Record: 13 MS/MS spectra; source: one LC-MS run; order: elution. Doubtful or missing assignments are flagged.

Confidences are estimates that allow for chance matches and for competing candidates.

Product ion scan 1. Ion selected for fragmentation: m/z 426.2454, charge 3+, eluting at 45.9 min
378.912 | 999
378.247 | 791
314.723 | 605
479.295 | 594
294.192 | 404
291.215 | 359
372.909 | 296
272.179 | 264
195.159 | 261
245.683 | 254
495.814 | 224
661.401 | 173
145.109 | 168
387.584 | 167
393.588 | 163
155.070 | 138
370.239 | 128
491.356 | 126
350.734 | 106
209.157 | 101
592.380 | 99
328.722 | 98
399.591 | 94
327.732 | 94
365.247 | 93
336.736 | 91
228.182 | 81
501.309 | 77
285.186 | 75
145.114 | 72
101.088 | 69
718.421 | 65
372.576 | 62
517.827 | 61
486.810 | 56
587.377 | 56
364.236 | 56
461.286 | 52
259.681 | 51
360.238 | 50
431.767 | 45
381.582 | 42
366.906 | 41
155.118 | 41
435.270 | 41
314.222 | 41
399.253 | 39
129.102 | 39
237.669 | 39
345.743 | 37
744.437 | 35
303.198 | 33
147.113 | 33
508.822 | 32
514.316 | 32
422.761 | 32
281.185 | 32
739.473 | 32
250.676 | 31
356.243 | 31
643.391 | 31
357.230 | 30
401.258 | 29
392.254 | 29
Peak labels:
* 291.215 = y1+ +K(+144.10)
* 378.247 = y2+ +S
* 479.295 = y3+ +T
* 592.380 = y4+ +L
* 209.157 = b1++ +(+144.10)-K(+144.10)
* 259.681 = b2++ +T
* 360.238 = y2-H2O+
* 461.286 = y3-H2O+
* 661.401 = y5-H3PO4+
* 250.676 = b2-H2O++
* 587.377 = b3-H3PO4+
* 294.192 = b3-H3PO4++
* 350.734 = b4-H3PO4++
* 401.258 = b5-H3PO4++
* 393.588 = prec-H3PO4+++
* 145.109 = cleaved tag
Sequences that fit:
- (+144.10)-K(+144.10)TS(+79.97)LTSK(+144.10): 95%
Formula: C44[13C]9H98N12[15N]3O18P

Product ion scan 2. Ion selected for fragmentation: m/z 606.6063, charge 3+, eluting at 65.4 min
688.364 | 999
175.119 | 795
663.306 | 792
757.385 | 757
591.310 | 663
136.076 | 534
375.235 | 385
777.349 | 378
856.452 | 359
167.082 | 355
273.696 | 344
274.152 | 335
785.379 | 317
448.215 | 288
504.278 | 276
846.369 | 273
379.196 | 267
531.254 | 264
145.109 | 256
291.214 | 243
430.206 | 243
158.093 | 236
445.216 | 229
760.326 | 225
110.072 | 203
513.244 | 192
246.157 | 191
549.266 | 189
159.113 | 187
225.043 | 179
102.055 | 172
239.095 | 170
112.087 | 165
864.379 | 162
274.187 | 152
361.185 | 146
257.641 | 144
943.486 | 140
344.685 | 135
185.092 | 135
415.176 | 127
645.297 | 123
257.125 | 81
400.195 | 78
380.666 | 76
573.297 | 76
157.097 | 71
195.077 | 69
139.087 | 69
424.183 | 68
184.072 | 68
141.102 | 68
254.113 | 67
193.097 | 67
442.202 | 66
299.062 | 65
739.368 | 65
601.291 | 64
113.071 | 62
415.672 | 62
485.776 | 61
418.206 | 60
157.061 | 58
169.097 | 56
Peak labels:
* 175.119 = y1+ +R
* 375.235 = y3+ +SL
* 504.278 = y4+ +E
* 591.310 = y5+ +S
* 688.364 = y6+ +P
* 344.685 = y6++
* 274.152 = b1+ +(+144.10)-E
* 361.185 = b2+ +S
* 448.215 = b3+ +S
* 549.266 = b4+ +T
* 663.306 = b5+ +N
* 777.349 = b6+ +N
* 864.379 = b7+ +S
* 158.093 = y1-NH3+
* 573.297 = y5-H2O+
* 757.385 = y7-H3PO4+
* 379.196 = y7-H3PO4++
* 856.452 = y8-H3PO4+
* 943.486 = y9-H3PO4+
* 430.206 = b3-H2O+
* 531.254 = b4-H2O+
* 645.297 = b5-H2O+
* 760.326 = b6-NH3+
* 846.369 = b7-H2O+
* 246.157 = a1+
* 157.097 = internal PS-CO
* 167.082 = internal PS-H2O
* 185.092 = internal PS
* 102.055 = Imm-E
* 112.087 = Imm-R-NH3
* 145.109 = cleaved tag
Sequences that fit:
- (+144.10)-ESSTNNSVS(+79.97)PSESLR: 99%
Formula: C66[13C]3H117N21[15N]O33P

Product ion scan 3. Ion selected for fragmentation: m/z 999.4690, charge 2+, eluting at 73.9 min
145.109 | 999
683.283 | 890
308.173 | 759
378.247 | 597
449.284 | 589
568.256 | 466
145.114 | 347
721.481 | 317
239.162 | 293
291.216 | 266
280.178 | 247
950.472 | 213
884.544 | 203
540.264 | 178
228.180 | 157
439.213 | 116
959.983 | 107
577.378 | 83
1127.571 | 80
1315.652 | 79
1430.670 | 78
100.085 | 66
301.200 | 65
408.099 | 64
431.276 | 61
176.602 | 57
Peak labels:
* 291.216 = y1+ +K(+144.10)
* 378.247 = y2+ +S
* 449.284 = y3+ +A
* 721.481 = y4+ +K(+144.10)
* 884.544 = y5+ +Y
* 1127.571 = y6+ +Y(+79.97)
* 1315.652 = y8+ +ST
* 1430.670 = y9+ +D
* 308.173 = b1+ +(+144.10)-Y
* 439.213 = b2+ +M
* 568.256 = b3+ +E
* 683.283 = b4+ +D
* 431.276 = y3-H2O+
* 280.178 = a1+
* 540.264 = a3+
* 950.472 = prec-H3PO4++
* 145.109 = cleaved tag
Sequences that fit:
- (+144.10)-YMEDSTY(+79.97)YK(+144.10)ASK(+144.10): 75%
- (+144.10)-YMEDS(+79.97)TYYK(+144.10)ASK(+144.10): 15%
- (+144.10)-YMEDST(+79.97)YYK(+144.10)ASK(+144.10): 5%
Localization is not certain.

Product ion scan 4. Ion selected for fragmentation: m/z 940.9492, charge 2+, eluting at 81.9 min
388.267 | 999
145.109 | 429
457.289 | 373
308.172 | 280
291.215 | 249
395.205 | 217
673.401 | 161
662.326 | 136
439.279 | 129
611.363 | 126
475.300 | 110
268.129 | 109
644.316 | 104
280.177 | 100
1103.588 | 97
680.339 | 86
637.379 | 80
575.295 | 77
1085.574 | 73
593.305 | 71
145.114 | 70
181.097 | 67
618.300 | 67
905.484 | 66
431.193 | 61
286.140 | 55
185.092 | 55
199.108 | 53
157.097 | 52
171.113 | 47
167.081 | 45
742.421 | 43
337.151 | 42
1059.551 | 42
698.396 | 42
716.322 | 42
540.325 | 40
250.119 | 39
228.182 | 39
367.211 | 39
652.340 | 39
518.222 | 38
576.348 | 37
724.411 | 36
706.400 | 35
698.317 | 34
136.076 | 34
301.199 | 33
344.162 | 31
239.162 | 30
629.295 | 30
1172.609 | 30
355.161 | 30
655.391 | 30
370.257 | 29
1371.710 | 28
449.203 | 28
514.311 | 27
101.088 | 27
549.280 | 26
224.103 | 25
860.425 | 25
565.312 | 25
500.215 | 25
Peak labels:
* 291.215 = y1+ +K(+144.10)
* 388.267 = y2+ +P
* 475.300 = y3+ +S
* 576.348 = y4+ +T
* 673.401 = y5+ +P
* 308.172 = b1+ +(+144.10)-Y
* 395.205 = b2+ +S
* 593.305 = b4+ +PT
* 680.339 = b5+ +S
* 370.257 = y2-H2O+
* 457.289 = y3-H2O+
* 655.391 = y5-H2O+
* 742.421 = y6-H3PO4+
* 905.484 = y7-H3PO4+
* 1103.588 = y9-H3PO4+
* 575.295 = b4-H2O+
* 662.326 = b5-H2O+
* 860.425 = b7-H2O+
* 280.177 = a1+
* 367.211 = a2+
* 565.312 = a4+
* 652.340 = a5+
* 157.097 = internal SP-CO
* 167.081 = internal SP-H2O
* 171.113 = internal PT-CO
* 181.097 = internal PT-H2O
* 185.092 = internal SP
* 199.108 = internal PT
* 268.129 = internal SPT-H2O
* 286.140 = internal SPT
* 449.203 = internal SPTY
* 136.076 = Imm-Y
* 145.109 = cleaved tag
Sequences that fit:
- (+144.10)-YSPTSPTYS(+79.97)PTSPK(+144.10): 99%
Formula: C76[13C]6H126N17[15N]2O29P

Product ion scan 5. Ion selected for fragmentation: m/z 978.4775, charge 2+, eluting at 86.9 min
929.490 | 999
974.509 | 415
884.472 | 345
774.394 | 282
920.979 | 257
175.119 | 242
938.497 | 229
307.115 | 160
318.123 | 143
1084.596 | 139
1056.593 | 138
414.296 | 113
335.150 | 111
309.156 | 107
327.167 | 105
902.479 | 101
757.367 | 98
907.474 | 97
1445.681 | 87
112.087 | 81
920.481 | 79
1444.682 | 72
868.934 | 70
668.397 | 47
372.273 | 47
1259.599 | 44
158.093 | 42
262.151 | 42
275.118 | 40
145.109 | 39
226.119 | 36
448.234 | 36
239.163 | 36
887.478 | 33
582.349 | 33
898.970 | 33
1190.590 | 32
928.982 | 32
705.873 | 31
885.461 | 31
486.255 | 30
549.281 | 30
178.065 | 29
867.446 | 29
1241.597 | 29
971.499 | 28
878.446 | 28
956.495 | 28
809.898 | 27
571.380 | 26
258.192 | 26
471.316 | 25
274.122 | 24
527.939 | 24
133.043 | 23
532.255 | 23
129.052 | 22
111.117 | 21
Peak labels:
* 175.119 = y1+ +R
* 335.150 = y2+ +C(+57.02)
* 448.234 = y3+ +I
* 549.281 = y4+ +T
* 774.394 = y6+ +PQ
* 887.478 = y7+ +L
* 974.509 = y8+ +S
* 1190.590 = y10+ +TD
* 258.192 = b1+ +(+144.10)-L
* 414.296 = b2+ +R
* 471.316 = b3+ +G
* 158.093 = y1-NH3+
* 318.123 = y2-NH3+
* 532.255 = y4-NH3+
* 757.367 = y6-NH3+
* 956.495 = y8-H2O+
* 1259.599 = y11-H3PO4+
* 1444.682 = y13-H3PO4+
* 582.349 = b4-NH3+
* 668.397 = b5-H3PO4+
* 884.472 = b7-H3PO4+
* 971.499 = b8-H3PO4+
* 486.255 = b8-H3PO4++
* 1084.596 = b9-H3PO4+
* 705.873 = b12-H3PO4++
* 929.490 = prec-H3PO4++
* 226.119 = internal PQ
* 274.122 = internal IC(+57.02)
* 309.156 = internal PQT-H2O
* 327.167 = internal PQT
* 112.087 = Imm-R-NH3
* 133.043 = Imm-C(cam)
* 145.109 = cleaved tag
* 1445.681 = y13-H3PO4+ isotope
Sequences that fit:
- (+144.10)-LRGQS(+79.97)TDSLPQTIC(+57.02)R: 95%
Formula: C74[13C]3H135N25[15N]O29PS

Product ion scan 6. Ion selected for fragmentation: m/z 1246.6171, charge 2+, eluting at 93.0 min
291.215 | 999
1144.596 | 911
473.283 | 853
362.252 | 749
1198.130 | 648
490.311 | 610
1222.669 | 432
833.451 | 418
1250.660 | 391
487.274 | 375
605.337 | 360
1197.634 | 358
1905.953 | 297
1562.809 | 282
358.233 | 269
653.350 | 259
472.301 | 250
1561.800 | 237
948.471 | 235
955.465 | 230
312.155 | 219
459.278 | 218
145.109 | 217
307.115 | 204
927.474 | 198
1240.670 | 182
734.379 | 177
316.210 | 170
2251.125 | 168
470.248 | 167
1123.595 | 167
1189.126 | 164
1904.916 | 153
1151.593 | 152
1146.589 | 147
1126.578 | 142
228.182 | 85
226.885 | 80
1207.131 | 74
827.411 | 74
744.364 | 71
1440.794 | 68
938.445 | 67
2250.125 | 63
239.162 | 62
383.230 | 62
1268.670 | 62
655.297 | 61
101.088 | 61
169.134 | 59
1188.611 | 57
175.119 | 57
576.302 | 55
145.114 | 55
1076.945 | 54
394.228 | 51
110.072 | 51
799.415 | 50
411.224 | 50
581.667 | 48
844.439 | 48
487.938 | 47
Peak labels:
* 291.215 = y1+ +K(+144.10)
* 362.252 = y2+ +A
* 490.311 = y3+ +Q
* 605.337 = y4+ +D
* 734.379 = y5+ +E
* 833.451 = y6+ +V
* 948.471 = y7+ +D
* 1144.596 = y9+ +PV
* 358.233 = b2+ +(+144.10)-GR
* 487.274 = b3+ +E
* 472.301 = y3-H2O+
* 473.283 = y3-NH3+
* 1126.578 = y9-H2O+
* 470.248 = b3-NH3+
* 653.350 = b5-H3PO4+
* 827.411 = b7-H3PO4+
* 955.465 = b8-H3PO4+
* 1151.593 = b10-H3PO4+
* 576.302 = b10-H3PO4++
* 1250.660 = b11-H3PO4+
* 1561.800 = b14-H3PO4+
* 459.278 = a3+
* 1197.634 = prec-H3PO4++
* 312.155 = internal PVD
* 411.224 = internal VPVD
* 655.297 = internal PVDVED
* 145.109 = cleaved tag
* 1198.130 = prec-H3PO4++ isotope
* 1562.809 = b14-H3PO4+ isotope
Sequences that fit:
- (+144.10)-GREPS(+79.97)SSQPVVPVDVEDQAK(+144.10): 40%
- (+144.10)-GREPSSS(+79.97)QPVVPVDVEDQAK(+144.10): 40%
- (+144.10)-GREPSS(+79.97)SQPVVPVDVEDQAK(+144.10): 20%
Localization is not certain.

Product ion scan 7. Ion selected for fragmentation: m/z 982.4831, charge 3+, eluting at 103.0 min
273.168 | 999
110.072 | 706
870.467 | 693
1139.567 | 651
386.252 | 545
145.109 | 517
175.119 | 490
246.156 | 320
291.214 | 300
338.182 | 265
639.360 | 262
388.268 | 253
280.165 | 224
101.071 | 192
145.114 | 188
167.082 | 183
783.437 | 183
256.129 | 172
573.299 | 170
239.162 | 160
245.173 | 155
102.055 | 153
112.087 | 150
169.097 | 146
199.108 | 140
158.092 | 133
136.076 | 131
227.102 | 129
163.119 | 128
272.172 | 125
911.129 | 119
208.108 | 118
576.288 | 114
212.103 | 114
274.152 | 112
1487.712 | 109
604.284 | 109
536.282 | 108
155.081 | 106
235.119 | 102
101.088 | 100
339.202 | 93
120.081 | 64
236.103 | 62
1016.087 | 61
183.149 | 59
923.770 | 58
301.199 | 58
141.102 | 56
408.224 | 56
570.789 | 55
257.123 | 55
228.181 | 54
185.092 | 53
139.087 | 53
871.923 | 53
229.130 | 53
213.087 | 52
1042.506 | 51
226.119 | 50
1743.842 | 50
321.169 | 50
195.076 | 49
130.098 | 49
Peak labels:
* 175.119 = y1+ +R
* 246.156 = y2+ +A
* 573.299 = y5+ +PTE
* 783.437 = y7+ +PL
* 870.467 = y8+ +S
* 1042.506 = y10+ +GD
* 1139.567 = y11+ +P
* 1487.712 = y14+ +PNH
* 871.923 = y17++ +PAS
* 273.168 = b1+ +(+144.10)-Q
* 386.252 = b2+ +I
* 158.092 = y1-NH3+
* 229.130 = y2-NH3+
* 639.360 = b5-H3PO4+
* 245.173 = a1+
* 141.102 = internal PA-CO
* 155.081 = internal PG
* 167.082 = internal PS-H2O
* 169.097 = internal PA
* 185.092 = internal PS
* 199.108 = internal PT
* 212.103 = internal PN
* 226.119 = internal QP
* 235.119 = internal HP
* 256.129 = internal PAS
* 257.123 = internal QQ
* 339.202 = internal PLQ
* 604.284 = internal PASPNH
* 101.071 = Imm-Q
* 102.055 = Imm-E
* 110.072 = Imm-H
* 112.087 = Imm-R-NH3
* 145.109 = cleaved tag
Sequences that fit:
- (+144.10)-QIPSS(+79.97)PLQQPASPNHPGDSPLPTEAR: 75%
- (+144.10)-QIPS(+79.97)SPLQQPASPNHPGDSPLPTEAR: 15%
Localization is not certain.

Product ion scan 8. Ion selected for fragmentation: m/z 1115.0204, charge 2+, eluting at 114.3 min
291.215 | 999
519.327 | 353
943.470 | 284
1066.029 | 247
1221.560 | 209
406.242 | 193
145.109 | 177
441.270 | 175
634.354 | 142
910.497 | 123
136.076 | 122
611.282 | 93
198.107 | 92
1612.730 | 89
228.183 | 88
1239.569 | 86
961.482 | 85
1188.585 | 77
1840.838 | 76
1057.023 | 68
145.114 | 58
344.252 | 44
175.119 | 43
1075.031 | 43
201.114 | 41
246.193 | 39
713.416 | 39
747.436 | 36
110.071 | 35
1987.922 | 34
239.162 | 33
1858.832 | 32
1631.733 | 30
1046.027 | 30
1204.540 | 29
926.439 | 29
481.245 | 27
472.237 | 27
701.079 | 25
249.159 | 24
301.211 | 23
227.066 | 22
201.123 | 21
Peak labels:
* 291.215 = y1+ +K(+144.10)
* 406.242 = y2+ +D
* 519.327 = y3+ +L
* 634.354 = y4+ +D
* 747.436 = y5+ +L
* 910.497 = y6+ +Y
* 1188.585 = y8+ +YD
* 301.211 = b1+ +(+144.10)-R
* 441.270 = b3-H3PO4+
* 943.470 = b9-H3PO4+
* 472.237 = b9-H3PO4++
* 1221.560 = b11-H3PO4+
* 611.282 = b11-H3PO4++
* 1612.730 = b14-H3PO4+
* 1840.838 = b16-H3PO4+
* 344.252 = a2+
* 1066.029 = prec-H3PO4++
* 136.076 = Imm-Y
* 145.109 = cleaved tag
Sequences that fit:
- (+144.10)-RAS(+79.97)GSGVSDYDYLDLDK(+144.10): 45%
- (+144.10)-RASGSGVS(+79.97)DYDYLDLDK(+144.10): 35%
- (+144.10)-RASGS(+79.97)GVSDYDYLDLDK(+144.10): 20%
Localization is not certain.

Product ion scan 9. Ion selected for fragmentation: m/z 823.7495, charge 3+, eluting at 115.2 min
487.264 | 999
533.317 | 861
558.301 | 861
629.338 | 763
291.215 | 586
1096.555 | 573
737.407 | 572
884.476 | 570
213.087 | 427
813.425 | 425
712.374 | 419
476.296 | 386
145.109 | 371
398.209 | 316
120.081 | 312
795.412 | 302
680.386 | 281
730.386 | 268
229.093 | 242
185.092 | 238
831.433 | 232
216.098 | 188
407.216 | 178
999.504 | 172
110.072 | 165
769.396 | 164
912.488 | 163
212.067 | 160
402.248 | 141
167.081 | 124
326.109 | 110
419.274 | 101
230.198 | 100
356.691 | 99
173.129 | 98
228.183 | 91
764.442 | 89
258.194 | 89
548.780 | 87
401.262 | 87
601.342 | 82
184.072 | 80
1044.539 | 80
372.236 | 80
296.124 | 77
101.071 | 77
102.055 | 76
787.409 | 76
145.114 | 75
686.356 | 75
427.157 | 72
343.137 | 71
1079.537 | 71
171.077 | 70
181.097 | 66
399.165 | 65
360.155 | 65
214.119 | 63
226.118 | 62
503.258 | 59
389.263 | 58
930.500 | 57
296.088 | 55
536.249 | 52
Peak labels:
* 291.215 = y1+ +K(+144.10)
* 419.274 = y2+ +Q
* 476.296 = y3+ +G
* 533.317 = y4+ +G
* 680.386 = y5+ +F
* 737.407 = y6+ +G
* 884.476 = y7+ +F
* 999.504 = y8+ +D
* 1096.555 = y9+ +P
* 548.780 = y9++
* 258.194 = b1+ +(+144.10)-I
* 372.236 = b3+ +GG
* 487.264 = b4+ +D
* 558.301 = b5+ +A
* 629.338 = b6+ +A
* 730.386 = b7+ +T
* 831.433 = b8+ +T
* 930.500 = b9+ +V
* 1044.539 = b10+ +N
* 401.262 = y2-H2O+
* 402.248 = y2-NH3+
* 1079.537 = y9-NH3+
* 712.374 = b7-H2O+
* 813.425 = b8-H2O+
* 912.488 = b9-H2O+
* 230.198 = a1+
* 601.342 = a6+
* 185.092 = internal PD-CO
* 213.087 = internal PD
* 214.119 = internal VN
* 216.098 = internal NT
* 229.093 = internal NN
* 343.137 = internal NNN
* 360.155 = internal PDF
* 101.071 = Imm-Q
* 120.081 = Imm-F
* 145.109 = cleaved tag
Sequences that fit:
- (+144.10)-IGGDAATTVNNNTPDFGFGGQK(+144.10): 99%
Formula: C101[13C]6H165N29[15N]2O36

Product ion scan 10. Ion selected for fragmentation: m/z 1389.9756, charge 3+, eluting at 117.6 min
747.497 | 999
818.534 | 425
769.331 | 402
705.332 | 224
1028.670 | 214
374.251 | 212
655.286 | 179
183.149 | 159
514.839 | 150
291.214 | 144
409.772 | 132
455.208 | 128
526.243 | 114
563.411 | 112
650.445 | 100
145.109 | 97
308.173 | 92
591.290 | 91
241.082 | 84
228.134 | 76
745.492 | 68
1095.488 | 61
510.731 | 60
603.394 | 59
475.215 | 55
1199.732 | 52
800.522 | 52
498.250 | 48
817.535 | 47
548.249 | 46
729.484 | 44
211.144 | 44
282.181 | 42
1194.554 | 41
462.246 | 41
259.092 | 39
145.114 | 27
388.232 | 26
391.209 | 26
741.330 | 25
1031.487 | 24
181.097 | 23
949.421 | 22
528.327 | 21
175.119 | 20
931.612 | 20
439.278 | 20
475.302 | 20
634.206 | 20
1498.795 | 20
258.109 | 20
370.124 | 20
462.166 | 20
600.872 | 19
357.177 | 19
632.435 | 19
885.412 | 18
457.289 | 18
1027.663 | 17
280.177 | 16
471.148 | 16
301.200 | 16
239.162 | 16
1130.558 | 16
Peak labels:
* 291.214 = y1+ +K(+144.10)
* 563.411 = y2+ +K(+144.10)
* 650.445 = y3+ +S
* 747.497 = y4+ +P
* 374.251 = y4++
* 818.534 = y5+ +A
* 409.772 = y5++
* 931.612 = y6+ +I
* 1028.670 = y7+ +P
* 514.839 = y7++
* 1199.732 = y9+ +GN
* 308.173 = b1+ +(+144.10)-Y
* 455.208 = b2+ +M(+15.99)
* 526.243 = b3+ +A
* 655.286 = b4+ +E
* 769.331 = b5+ +N
* 1095.488 = b9+
* 1194.554 = b10+ +V
* 632.435 = y3-H2O+
* 729.484 = y4-H2O+
* 800.522 = y5-H2O+
* 391.209 = b2-CH4SO+
* 462.246 = b3-CH4SO+
* 591.290 = b4-CH4SO+
* 705.332 = b5-CH4SO+
* 949.421 = b7-H2O+
* 1031.487 = b9-CH4SO+
* 1130.558 = b10-CH4SO+
* 280.177 = a1+
* 498.250 = a3+
* 741.330 = a5+
* 183.149 = internal PI-CO
* 211.144 = internal PI
* 228.134 = internal VQ
* 241.082 = internal EE-H2O
* 258.109 = internal QE
* 259.092 = internal EE
* 282.181 = internal PIA
* 357.177 = internal VQE
* 439.278 = internal PSK(+144.10)-H2O
* 457.289 = internal PSK(+144.10)
* 462.166 = internal M(+15.99)AEN
* 528.327 = internal APSK(+144.10)
* 145.109 = cleaved tag
Sequences that fit:
- (+144.10)-YM(+15.99)AENPTAGVVQEEEEDNLEYDS(+79.97)DGNPIAPSK(+144.10)K(+144.10): 90%
- (+144.10)-YM(+15.99)AENPTAGVVQEEEEDNLEY(+79.97)DSDGNPIAPSK(+144.10)K(+144.10): 5%
Localization is not certain.
Formula: C166[13C]9H272N42[15N]3O68PS

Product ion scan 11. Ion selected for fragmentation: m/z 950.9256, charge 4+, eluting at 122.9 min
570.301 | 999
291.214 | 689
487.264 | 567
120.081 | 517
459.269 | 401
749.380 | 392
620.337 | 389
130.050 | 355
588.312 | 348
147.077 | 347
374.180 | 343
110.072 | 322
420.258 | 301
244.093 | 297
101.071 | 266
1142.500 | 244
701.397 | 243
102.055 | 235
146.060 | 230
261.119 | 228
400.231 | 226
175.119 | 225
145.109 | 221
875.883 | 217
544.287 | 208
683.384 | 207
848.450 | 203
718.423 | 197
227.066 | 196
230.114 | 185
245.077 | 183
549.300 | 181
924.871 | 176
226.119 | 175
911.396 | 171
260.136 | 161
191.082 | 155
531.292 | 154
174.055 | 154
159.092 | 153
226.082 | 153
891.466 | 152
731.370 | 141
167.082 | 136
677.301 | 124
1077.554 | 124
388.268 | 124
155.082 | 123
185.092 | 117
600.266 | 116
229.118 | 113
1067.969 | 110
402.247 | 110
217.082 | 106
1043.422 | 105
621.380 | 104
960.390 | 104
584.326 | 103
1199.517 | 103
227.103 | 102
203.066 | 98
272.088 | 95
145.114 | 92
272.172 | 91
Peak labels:
* 291.214 = y1+ +K(+144.10)
* 420.258 = y2+ +E
* 549.300 = y3+ +E
* 620.337 = y4+ +A
* 749.380 = y5+ +E
* 848.450 = y6+ +V
* 1077.554 = y8+ +TQ
* 584.326 = b4+
* 924.871 = b17++
* 960.390 = b18++ +A
* 402.247 = y2-H2O+
* 531.292 = y3-H2O+
* 731.370 = y5-H2O+
* 1142.500 = b10-H3PO4+
* 1199.517 = b11-H3PO4+
* 600.266 = b11-H3PO4++
* 677.301 = b13-H3PO4++
* 875.883 = b17-H3PO4++
* 911.396 = b18-H3PO4++
* 1043.422 = b20-H2O++
* 226.082 = internal GEG-H2O
* 244.093 = internal GEG
* 101.071 = Imm-Q
* 102.055 = Imm-E
* 120.081 = Imm-F
* 145.109 = cleaved tag
Sequences that fit:
- (+144.10)-RGPEGEGS(+79.97)MDGPGPQGDAPSFLSDSATQVEAEEK(+144.10): 90%
Formula: C149[13C]6H243N42[15N]2O63PS

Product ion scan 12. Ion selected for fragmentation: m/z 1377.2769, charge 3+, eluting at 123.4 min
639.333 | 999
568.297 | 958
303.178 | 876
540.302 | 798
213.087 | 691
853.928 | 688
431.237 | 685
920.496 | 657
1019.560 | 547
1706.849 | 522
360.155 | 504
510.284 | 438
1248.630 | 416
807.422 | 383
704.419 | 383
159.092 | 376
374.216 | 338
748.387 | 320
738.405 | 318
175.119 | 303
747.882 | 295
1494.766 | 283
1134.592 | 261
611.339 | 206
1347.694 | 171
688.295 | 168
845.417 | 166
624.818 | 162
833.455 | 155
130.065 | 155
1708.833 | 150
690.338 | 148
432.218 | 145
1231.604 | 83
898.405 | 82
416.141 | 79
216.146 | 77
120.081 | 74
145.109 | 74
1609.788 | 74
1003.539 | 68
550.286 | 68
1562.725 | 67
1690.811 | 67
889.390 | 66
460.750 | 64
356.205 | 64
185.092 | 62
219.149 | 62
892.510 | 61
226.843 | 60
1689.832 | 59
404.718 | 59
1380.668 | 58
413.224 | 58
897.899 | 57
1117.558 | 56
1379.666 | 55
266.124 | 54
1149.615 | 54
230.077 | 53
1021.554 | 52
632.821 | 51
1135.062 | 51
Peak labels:
* 175.119 = y1+ +R
* 432.218 = y3+ +EQ
* 704.419 = y4+ +K(+144.10)
* 833.455 = y5+ +E
* 920.496 = y6+ +S
* 460.750 = y6++
* 1019.560 = y7+ +V
* 510.284 = y7++
* 1134.592 = y8+ +D
* 1248.630 = y9+ +N
* 624.818 = y9++
* 1347.694 = y10+ +V
* 1494.766 = y11+ +F
* 747.882 = y11++
* 1609.788 = y12+ +D
* 1706.849 = y13+ +P
* 853.928 = y13++
* 216.146 = b1+ +(+144.10)-A
* 303.178 = b2+ +S
* 374.216 = b3+ +A
* 431.237 = b4+ +G
* 568.297 = b5+ +H
* 639.333 = b6+ +A
* 738.405 = b7+ +V
* 1117.558 = y8-NH3+
* 1231.604 = y9-NH3+
* 1689.832 = y13-NH3+
* 845.417 = y13-NH3++
* 356.205 = b3-H2O+
* 413.224 = b4-H2O+
* 550.286 = b5-H2O+
* 807.422 = b8-H3PO4+
* 1021.554 = b10-H3PO4+
* 1149.615 = b11-H3PO4+
* 632.821 = b12-H3PO4++
* 1379.666 = b13-H3PO4+
* 690.338 = b13-H3PO4++
* 897.899 = b18-H3PO4++
* 540.302 = a5+
* 611.339 = a6+
* 185.092 = internal DP-CO
* 213.087 = internal DP
* 230.077 = internal ND
* 266.124 = internal AGH
* 360.155 = internal PDF
* 416.141 = internal QDDG
* 688.295 = internal PDFVND
* 120.081 = Imm-F
* 159.092 = Imm-W
* 145.109 = cleaved tag
* 748.387 = y11++ isotope
* 898.405 = b18-H3PO4++ isotope
* 1380.668 = b13-H3PO4+ isotope
Sequences that fit:
- (+144.10)-ASAGHAVS(+79.97)ITQDDGGADDWETDPDFVNDVSEK(+144.10)EQR: 80%
- (+144.10)-ASAGHAVSIT(+79.97)QDDGGADDWETDPDFVNDVSEK(+144.10)EQR: 20%
Localization is not certain.

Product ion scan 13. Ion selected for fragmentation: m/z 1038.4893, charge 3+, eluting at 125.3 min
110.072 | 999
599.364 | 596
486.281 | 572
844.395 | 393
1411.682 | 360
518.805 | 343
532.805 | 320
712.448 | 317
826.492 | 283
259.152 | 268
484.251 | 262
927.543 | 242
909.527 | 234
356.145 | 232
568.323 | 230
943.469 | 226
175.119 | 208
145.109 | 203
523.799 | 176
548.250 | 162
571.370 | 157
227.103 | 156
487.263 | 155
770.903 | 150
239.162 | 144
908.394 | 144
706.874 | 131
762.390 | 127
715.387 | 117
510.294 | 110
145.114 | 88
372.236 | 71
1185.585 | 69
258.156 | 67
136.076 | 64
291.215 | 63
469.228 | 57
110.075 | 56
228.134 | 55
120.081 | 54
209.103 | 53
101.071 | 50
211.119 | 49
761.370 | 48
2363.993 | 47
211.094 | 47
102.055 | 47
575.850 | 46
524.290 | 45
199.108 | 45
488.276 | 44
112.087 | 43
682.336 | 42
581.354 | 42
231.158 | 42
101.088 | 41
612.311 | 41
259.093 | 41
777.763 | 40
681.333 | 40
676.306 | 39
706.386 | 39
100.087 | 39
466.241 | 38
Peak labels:
* 175.119 = y1+ +R
* 548.250 = y4+ +PEM(+15.99)
* 676.306 = y5+ +Q
* 908.394 = y14++
* 259.152 = b1+ +(+144.10)-N
* 372.236 = b2+ +L
* 486.281 = b3+ +N
* 599.364 = b4+ +I
* 712.448 = b5+ +I
* 826.492 = b6+ +N
* 927.543 = b7+ +T
* 532.805 = b8++ +H
* 568.323 = b9++ +A
* 706.874 = b11++ +YN
* 770.903 = b12++ +Q
* 258.156 = y2-CH4SO+
* 484.251 = y4-CH4SO+
* 612.311 = y5-CH4SO+
* 581.354 = b4-H2O+
* 909.527 = b7-H2O+
* 523.799 = b8-H2O++
* 524.290 = b8-NH3++
* 762.390 = b12-NH3++
* 231.158 = a1+
* 571.370 = a4+
* 199.108 = internal PE-CO
* 209.103 = internal HA
* 227.103 = internal PE
* 228.134 = internal LN
* 259.093 = internal EE
* 356.145 = internal PEE
* 466.241 = internal INTH
* 469.228 = internal PEEL
* 101.071 = Imm-Q
* 102.055 = Imm-E
* 110.072 = Imm-H
* 112.087 = Imm-R-NH3
* 136.076 = Imm-Y
* 145.109 = cleaved tag
Sequences that fit:
- (+144.10)-NLNIINTHAYNQPEELVYS(+79.97)QPEM(+15.99)R: 75%
- (+144.10)-NLNIINTHAYNQPEELVY(+79.97)SQPEM(+15.99)R: 25%
Localization is not certain.

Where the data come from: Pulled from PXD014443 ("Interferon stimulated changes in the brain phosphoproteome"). Material from Mus musculus was analysed. Urea/thiourea lysis, reduction/alkylation, trypsin digestion, 4-plex iTRAQ labelling, phosphopeptide enrichment into single, multi and non-phosphorylated pools, offline HILIC fractionation (10 fractions), DDA on Q Exactive Plus. Sample details: material: primary astrocytes; extract: singly phosphorylated peptides; fraction: 2. The protease used was trypsin.